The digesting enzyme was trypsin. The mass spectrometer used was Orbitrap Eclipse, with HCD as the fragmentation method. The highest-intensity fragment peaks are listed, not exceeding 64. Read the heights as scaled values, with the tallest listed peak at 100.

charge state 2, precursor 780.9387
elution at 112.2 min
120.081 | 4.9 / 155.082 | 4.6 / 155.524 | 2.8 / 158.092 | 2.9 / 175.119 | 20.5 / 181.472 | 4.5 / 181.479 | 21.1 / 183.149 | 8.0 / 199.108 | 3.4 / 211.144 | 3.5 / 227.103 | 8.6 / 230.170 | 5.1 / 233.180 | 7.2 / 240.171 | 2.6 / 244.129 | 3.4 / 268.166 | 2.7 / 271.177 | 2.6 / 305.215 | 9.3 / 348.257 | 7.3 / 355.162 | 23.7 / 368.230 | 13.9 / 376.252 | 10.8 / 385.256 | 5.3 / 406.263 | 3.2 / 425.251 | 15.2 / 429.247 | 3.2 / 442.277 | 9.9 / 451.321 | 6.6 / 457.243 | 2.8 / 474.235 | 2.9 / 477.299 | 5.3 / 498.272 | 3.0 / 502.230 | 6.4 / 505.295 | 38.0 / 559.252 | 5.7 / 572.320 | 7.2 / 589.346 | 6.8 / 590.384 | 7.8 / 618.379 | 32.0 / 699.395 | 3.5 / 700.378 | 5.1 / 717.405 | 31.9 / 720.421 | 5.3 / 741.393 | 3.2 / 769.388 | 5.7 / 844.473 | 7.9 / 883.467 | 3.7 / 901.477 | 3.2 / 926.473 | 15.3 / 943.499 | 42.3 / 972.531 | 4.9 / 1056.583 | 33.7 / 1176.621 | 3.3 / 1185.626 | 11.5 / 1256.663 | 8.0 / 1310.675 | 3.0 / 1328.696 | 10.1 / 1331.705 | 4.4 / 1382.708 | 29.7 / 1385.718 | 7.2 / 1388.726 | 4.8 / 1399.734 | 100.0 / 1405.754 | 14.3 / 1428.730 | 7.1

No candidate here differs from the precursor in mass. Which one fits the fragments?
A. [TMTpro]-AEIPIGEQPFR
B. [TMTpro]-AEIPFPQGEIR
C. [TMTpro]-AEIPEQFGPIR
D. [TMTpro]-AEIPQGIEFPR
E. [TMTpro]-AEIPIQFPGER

It's C: [TMTpro]-AEIPEQFGPIR.

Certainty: very strong
Fragment annotation:
175.119,y1+
385.256,y3+
442.277,y4+
589.346,y5+
717.405,y6+
943.499,y8+
1056.583,y9+
1185.626,y10+
376.252,b1+
505.295,b2+
618.379,b3+
844.473,b5+
972.531,b6+
1176.621,b8+
158.092,y1-NH3+
271.177,y2-NH3+
368.230,y3-NH3+
425.251,y4-NH3+
572.320,y5-NH3+
700.378,y6-NH3+
926.473,y8-NH3+
348.257,a1+
477.299,a2+
590.384,a3+
155.082,internal GP
183.149,internal IP-CO
199.108,internal PE-CO
211.144,internal IP
227.103,internal PE
268.166,internal GPI
355.162,internal PEQ
502.230,internal PEQF
559.252,internal PEQFG
120.081,Imm-F
305.215,intact tag